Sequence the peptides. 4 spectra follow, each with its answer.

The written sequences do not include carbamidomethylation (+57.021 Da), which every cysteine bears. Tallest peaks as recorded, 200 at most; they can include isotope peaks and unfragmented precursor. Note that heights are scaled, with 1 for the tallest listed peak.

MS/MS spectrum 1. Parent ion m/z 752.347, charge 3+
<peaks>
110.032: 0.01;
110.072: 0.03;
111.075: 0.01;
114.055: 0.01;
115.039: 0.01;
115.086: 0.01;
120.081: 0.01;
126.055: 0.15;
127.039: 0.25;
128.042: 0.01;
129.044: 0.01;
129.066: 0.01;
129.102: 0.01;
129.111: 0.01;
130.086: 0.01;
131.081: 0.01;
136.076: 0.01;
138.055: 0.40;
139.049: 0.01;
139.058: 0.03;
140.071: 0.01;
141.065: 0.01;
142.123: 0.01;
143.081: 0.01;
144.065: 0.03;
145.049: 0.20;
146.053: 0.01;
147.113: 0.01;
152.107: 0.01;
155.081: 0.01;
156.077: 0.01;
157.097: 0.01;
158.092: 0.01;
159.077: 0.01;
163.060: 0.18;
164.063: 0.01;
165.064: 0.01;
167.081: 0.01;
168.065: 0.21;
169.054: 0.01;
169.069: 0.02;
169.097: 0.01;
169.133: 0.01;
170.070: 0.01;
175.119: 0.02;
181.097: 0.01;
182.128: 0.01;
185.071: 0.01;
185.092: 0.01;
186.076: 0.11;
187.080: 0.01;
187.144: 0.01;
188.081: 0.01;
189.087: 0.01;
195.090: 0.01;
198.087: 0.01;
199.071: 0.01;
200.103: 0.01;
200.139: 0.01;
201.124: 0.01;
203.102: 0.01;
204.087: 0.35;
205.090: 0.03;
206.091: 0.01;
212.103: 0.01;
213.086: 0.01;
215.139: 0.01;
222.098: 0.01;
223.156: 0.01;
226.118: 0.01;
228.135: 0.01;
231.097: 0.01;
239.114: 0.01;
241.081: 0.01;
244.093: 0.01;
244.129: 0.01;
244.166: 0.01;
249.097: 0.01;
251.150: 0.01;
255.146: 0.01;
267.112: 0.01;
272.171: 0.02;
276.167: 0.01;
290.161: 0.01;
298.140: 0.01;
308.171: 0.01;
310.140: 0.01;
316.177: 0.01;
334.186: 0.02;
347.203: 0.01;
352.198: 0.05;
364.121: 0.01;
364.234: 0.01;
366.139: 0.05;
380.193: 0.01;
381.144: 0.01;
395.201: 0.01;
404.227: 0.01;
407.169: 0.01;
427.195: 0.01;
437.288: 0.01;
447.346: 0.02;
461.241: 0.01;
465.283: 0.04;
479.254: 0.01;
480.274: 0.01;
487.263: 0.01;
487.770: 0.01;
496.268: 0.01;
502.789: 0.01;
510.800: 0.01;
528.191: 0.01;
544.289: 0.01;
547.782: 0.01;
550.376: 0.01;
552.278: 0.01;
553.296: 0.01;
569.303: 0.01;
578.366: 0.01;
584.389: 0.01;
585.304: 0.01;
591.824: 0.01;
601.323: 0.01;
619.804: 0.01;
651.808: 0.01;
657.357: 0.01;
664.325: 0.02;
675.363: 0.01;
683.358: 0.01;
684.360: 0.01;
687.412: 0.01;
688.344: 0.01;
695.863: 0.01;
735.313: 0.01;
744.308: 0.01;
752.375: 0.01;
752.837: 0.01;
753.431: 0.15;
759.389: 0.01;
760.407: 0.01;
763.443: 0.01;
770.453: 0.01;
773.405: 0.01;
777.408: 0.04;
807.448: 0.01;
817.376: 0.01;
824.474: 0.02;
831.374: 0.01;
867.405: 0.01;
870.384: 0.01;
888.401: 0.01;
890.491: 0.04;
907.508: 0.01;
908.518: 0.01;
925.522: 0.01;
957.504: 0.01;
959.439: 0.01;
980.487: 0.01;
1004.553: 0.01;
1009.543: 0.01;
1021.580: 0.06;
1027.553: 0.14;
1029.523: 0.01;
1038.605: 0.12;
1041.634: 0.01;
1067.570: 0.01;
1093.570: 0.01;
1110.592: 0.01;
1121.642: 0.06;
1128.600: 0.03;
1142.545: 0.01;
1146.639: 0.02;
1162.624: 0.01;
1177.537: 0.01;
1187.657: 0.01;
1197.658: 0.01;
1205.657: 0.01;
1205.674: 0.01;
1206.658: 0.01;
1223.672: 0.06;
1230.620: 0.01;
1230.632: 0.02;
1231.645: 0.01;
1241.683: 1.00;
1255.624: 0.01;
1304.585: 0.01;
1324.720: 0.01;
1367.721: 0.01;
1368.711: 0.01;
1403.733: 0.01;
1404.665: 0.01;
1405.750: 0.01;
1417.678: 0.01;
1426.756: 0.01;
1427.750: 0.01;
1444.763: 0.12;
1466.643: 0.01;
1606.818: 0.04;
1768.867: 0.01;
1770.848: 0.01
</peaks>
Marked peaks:
175.12,y1+ +R
347.20,y3+ +AT
824.47,y7+
352.20,b3+ +LTH
465.28,b4+ +L
578.37,b5+ +I
907.51,y8-H2O+
334.19,b3-H2O+
437.29,a4+
138.06,HexNAc fragment
144.07,HexNAc fragment
168.07,HexNAc-2H2O
186.08,HexNAc-H2O
204.09,HexNAc
366.14,HexHexNAc
1038.61,Y0+
1241.68,Y1+
1444.76,Y2+
1606.82,Y3+
200.14,IN-CO internal
223.16,HL-CO internal
228.14,IN internal
239.11,TH internal
251.15,HL internal
364.23,HLI internal
110.07,H immonium
111.08,H immonium M+1
139.06,HexNAc fragment M+1
169.07,HexNAc-2H2O M+1
170.07,HexNAc-2H2O M+2
187.08,HexNAc-H2O M+1
188.08,HexNAc-H2O M+2
205.09,HexNAc M+1
206.09,HexNAc M+2
908.52,y8-H2O+ M+1
What it could be:
1) LTHLIN[Glycan:HexNAc2Hex5]ATR - 90%

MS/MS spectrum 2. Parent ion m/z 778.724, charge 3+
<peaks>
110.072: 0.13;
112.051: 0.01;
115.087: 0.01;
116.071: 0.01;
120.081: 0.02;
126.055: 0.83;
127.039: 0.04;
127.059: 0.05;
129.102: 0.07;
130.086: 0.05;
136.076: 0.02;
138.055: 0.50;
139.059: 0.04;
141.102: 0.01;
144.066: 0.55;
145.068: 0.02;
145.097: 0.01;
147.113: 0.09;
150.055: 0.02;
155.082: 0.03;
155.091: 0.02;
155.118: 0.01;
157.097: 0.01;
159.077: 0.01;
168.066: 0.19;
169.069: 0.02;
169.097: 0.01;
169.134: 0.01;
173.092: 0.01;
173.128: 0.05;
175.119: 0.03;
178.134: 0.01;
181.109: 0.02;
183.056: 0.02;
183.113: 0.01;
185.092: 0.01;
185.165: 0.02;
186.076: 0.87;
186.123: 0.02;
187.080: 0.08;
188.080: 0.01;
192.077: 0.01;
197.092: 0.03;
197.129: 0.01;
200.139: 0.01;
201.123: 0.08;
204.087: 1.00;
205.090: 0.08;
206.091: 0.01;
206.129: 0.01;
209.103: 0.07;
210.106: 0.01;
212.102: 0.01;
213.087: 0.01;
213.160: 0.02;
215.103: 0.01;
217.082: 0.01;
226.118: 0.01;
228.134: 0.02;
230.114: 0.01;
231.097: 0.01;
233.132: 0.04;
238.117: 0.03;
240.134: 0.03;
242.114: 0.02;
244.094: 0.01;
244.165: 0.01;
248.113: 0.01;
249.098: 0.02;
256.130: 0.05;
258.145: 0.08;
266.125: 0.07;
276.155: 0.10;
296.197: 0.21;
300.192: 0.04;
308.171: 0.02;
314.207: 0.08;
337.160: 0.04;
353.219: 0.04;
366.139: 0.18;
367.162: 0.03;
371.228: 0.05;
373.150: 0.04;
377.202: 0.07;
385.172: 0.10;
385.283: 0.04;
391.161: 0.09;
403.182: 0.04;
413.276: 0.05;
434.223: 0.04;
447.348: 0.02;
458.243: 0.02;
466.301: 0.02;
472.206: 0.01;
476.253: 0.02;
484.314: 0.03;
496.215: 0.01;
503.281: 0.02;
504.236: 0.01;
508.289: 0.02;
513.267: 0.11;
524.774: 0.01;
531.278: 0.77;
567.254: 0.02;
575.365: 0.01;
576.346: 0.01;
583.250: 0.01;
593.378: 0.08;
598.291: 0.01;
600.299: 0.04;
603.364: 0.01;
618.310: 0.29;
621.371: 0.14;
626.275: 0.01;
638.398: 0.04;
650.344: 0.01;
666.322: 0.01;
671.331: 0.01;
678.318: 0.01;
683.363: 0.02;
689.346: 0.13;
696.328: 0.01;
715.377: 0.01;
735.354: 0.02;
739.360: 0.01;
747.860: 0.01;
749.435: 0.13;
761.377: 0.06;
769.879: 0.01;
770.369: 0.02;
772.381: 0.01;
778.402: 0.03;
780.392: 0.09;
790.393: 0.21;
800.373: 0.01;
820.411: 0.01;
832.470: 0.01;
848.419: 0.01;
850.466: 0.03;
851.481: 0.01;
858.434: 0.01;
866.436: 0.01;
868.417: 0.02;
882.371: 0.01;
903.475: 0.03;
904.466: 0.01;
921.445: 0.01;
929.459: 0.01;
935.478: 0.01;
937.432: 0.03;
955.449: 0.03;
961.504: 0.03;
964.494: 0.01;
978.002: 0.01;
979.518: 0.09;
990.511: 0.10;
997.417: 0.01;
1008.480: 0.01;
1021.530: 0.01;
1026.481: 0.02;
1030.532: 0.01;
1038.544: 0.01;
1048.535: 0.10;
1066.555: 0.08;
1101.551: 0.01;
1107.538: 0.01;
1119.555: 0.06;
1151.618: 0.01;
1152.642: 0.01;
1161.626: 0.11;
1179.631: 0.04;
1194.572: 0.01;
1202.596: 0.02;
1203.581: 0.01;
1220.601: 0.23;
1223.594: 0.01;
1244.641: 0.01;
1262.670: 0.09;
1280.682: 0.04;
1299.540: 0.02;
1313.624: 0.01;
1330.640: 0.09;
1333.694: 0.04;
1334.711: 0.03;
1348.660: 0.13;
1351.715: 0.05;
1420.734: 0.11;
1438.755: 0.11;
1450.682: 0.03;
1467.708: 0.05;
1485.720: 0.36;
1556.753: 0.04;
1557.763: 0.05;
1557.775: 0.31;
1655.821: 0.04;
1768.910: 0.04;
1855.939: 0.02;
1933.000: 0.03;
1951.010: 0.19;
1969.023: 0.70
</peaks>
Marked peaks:
147.11,y1+ +K
276.16,y2+ +E
377.20,y3+ +T
434.22,y4+ +G
531.28,y5+ +P
618.31,y6+ +S
689.35,y7+ +A
790.39,y8+ +T
903.48,y9+ +I
990.51,y10+ +S
1119.56,y11+ +E
1220.60,y12+ +T
1348.66,y13+ +Q
1485.72,y14+ +H
1556.75,y15+ +A
1655.82,y16+ +V
1768.91,y17+ +L
201.12,b2+ +LS
314.21,b3+ +L
413.28,b4+ +V
484.31,b5+ +A
621.37,b6+ +H
749.44,b7+ +Q
979.52,b9+ +TE
1066.56,b10+ +S
1179.63,b11+ +I
1280.68,b12+ +T
1351.72,b13+ +A
1438.76,b14+ +S
129.10,y1-H2O+
130.09,y1-NH3+
258.15,y2-H2O+
209.10,y4-NH3++
513.27,y5-H2O+
600.30,y6-H2O+
1330.64,y13-H2O+
1467.71,y14-H2O+
770.37,y15-NH3++
296.20,b3-H2O+
961.50,b9-H2O+
1048.54,b10-H2O+
1161.63,b11-H2O+
1262.67,b12-H2O+
1420.73,b14-H2O+
173.13,a2+
385.28,a4+
593.38,a6+
138.06,HexNAc fragment
144.07,HexNAc fragment
168.07,HexNAc-2H2O
186.08,HexNAc-H2O
204.09,HexNAc
366.14,HexHexNAc
1969.02,Y0+
145.10,TA-CO internal
155.08,PG internal
157.10,SP-CO internal
159.08,AS internal
173.09,TA internal
185.09,SP internal
185.17,LV-CO internal
212.10,QT-H2O internal
213.09,TE-H2O internal
213.16,LV internal
217.08,ES internal
230.11,QT internal
231.10,TE internal
238.12,ASP-H2O internal
242.11,SPG internal
256.13,ASP internal
266.13,HQ internal
300.19,SLV internal
308.17,VAH internal
337.16,AHQ internal
371.23,SLVA internal
385.17,PGTE internal
496.22,HQTE internal
110.07,H immonium
139.06,HexNAc fragment M+1
145.07,HexNAc fragment M+1
169.07,HexNAc-2H2O M+1
187.08,HexNAc-H2O M+1
205.09,HexNAc M+1
206.09,HexNAc M+2
1557.76,y15+ M+1
What it could be:
1) LSLVAHQTESITASPGTEK plus O-linked sugar of composition HexNAc1Hex1 (+365.132 Da), site not determined - 90%

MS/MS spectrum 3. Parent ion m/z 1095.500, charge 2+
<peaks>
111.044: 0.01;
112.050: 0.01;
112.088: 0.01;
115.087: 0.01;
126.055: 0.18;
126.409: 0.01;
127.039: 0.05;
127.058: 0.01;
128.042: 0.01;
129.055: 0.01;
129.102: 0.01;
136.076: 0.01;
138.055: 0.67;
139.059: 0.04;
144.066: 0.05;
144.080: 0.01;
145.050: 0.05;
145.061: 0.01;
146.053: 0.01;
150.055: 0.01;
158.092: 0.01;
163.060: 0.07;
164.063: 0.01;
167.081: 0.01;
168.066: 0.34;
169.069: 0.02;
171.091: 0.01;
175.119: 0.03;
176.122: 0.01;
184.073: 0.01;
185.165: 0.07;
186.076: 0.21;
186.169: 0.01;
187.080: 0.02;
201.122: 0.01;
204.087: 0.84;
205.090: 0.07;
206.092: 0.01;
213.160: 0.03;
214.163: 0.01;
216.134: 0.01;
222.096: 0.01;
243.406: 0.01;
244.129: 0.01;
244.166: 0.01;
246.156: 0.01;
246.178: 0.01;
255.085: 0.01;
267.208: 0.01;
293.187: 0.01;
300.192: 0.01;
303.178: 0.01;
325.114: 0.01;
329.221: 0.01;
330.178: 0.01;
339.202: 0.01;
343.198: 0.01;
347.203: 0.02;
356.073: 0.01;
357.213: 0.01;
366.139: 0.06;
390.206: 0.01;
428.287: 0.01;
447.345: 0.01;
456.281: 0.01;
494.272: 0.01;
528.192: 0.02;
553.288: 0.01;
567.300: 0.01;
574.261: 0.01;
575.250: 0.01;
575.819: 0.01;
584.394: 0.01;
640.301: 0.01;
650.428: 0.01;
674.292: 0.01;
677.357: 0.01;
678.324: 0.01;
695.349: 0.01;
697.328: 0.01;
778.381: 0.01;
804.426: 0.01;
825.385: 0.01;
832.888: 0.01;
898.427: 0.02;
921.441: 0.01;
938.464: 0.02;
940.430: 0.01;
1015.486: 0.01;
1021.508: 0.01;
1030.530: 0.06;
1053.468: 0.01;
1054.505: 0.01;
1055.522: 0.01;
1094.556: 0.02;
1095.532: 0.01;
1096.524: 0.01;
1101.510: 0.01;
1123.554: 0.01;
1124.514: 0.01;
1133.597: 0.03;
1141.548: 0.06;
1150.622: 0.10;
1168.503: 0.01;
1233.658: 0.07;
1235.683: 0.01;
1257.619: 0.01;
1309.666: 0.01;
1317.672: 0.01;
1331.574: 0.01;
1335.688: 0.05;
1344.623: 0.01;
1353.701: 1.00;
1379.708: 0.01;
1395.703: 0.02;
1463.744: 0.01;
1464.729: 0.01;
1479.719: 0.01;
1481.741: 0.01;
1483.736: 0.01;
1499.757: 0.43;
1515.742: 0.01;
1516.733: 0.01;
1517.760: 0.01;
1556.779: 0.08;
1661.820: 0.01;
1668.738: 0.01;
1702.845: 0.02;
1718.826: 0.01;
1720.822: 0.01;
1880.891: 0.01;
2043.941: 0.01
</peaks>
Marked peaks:
175.12,y1+ +R
246.16,y2+ +A
347.20,y3+ +T
938.46,y9+
213.16,b2+ +VI
185.17,a2+
138.06,HexNAc fragment
144.07,HexNAc fragment
168.07,HexNAc-2H2O
186.08,HexNAc-H2O
204.09,HexNAc
366.14,HexHexNAc
528.19,Hex2HexNAc
1150.62,Y0+
1353.70,Y1+
1499.76,Y1+Fuc+
1556.78,Y2+
1702.85,Y2+Fuc+
1718.83,Y3+
1880.89,Y4+
145.06,SG internal
201.12,IS internal
244.13,SGV internal
357.21,ISGV internal
112.09,R-NH3 immonium
139.06,HexNAc fragment M+1
169.07,HexNAc-2H2O M+1
176.12,y1+ M+1
186.17,a2+ M+1
187.08,HexNAc-H2O M+1
205.09,HexNAc M+1
206.09,HexNAc M+2
214.16,b2+ M+1
What it could be:
1) VISGVSN[Glycan:HexNAc2Hex3Fuc1]FTAR selected as M+1 - 90%

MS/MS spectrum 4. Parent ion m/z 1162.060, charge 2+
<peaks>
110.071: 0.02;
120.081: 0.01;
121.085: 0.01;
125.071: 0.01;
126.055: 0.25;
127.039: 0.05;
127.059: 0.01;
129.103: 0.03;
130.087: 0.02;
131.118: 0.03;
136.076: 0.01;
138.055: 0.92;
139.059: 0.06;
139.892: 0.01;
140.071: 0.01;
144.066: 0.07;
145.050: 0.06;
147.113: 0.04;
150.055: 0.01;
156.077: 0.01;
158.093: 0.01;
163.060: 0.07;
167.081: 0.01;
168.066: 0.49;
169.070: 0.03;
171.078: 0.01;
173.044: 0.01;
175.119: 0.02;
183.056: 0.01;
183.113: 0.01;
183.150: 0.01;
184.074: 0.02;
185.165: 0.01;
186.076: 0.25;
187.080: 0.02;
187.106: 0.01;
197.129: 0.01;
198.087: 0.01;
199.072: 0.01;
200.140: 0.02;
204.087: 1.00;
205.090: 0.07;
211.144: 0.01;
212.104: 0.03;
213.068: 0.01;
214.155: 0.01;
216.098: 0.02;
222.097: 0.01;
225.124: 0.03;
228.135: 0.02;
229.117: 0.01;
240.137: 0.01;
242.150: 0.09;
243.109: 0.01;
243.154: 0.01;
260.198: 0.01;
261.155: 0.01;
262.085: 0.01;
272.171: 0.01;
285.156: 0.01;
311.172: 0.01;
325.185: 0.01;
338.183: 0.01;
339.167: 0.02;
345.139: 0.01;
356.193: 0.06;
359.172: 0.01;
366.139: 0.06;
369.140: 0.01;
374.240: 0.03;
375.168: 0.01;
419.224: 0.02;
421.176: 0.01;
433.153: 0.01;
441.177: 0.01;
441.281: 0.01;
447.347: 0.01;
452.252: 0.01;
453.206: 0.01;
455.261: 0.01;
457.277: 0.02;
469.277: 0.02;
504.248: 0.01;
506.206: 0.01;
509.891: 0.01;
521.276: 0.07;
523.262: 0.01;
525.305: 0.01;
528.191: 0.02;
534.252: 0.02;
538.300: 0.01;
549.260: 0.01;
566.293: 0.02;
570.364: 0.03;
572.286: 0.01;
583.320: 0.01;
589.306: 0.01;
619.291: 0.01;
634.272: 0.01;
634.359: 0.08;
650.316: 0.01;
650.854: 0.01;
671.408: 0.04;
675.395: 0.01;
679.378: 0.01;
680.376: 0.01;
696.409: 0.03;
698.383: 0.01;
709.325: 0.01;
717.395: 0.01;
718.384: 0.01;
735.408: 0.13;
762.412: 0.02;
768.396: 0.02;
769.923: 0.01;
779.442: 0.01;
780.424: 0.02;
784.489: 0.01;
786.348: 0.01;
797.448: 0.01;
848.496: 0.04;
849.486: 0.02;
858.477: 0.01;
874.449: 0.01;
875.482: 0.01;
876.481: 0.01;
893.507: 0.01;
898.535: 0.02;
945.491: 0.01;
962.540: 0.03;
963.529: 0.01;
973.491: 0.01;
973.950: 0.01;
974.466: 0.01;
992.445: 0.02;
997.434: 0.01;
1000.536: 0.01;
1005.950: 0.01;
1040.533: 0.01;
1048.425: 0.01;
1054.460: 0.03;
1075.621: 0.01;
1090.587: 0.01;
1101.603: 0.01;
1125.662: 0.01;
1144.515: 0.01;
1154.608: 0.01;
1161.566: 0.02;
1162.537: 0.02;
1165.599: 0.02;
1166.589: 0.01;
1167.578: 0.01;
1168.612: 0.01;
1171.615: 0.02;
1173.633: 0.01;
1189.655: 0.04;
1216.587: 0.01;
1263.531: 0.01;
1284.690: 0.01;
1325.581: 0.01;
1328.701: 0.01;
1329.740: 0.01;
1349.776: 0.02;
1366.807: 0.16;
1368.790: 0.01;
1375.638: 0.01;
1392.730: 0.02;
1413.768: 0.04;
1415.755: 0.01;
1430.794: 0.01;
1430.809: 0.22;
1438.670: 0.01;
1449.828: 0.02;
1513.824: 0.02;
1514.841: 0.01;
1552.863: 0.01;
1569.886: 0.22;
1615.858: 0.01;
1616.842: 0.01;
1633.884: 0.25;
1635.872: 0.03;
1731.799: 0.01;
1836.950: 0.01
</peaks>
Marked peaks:
147.11,y1+ +K
260.20,y2+ +L
374.24,y3+ +N
521.28,y4+ +M[Oxidation]
634.36,y5+ +L
735.41,y6+ +T
848.50,y7+ +L
962.54,y8+ +N
1189.66,y10+ +NL
242.15,b2+ +LQ
356.19,b3+ +N
469.28,b4+ +L
696.41,b6+ +NL
1171.62,b10+
129.10,y1-H2O+
130.09,y1-NH3+
457.28,y4-CH4SO+
570.36,y5-CH4SO+
671.41,y6-CH4SO+
784.49,y7-CH4SO+
898.54,y8-CH4SO+
1125.66,y10-CH4SO+
225.12,b2-NH3+
339.17,b3-NH3+
566.29,b5-NH3+
780.42,b7-NH3+
893.51,b8-NH3+
441.28,a4+
138.06,HexNAc fragment
144.07,HexNAc fragment
168.07,HexNAc-2H2O
186.08,HexNAc-H2O
204.09,HexNAc
366.14,HexHexNAc
528.19,Hex2HexNAc
1430.81,Y0+
1633.88,Y1+
200.14,NL-CO internal
228.14,NL internal
243.11,QN internal
262.09,M[Oxidation]N internal
375.17,LM[Oxidation]N internal
455.26,NLNL internal
139.06,HexNAc fragment M+1
169.07,HexNAc-2H2O M+1
187.08,HexNAc-H2O M+1
205.09,HexNAc M+1
243.15,b2+ M+1
What it could be:
1) LQNLN[Glycan:HexNAc2Hex3]LTLM[Oxidation]NLK - 90%

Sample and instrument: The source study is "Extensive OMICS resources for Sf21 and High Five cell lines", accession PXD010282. Organisms in this study: Spodoptera frugiperda and Trichoplusia ni. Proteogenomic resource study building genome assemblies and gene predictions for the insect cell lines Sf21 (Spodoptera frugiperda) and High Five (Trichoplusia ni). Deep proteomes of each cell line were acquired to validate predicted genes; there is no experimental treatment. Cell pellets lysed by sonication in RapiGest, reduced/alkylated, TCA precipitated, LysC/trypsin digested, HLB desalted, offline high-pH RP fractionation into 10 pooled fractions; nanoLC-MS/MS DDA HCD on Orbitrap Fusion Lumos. Enzyme: trypsin. Charge deconvolution was applied to those fragments whose charge was readable.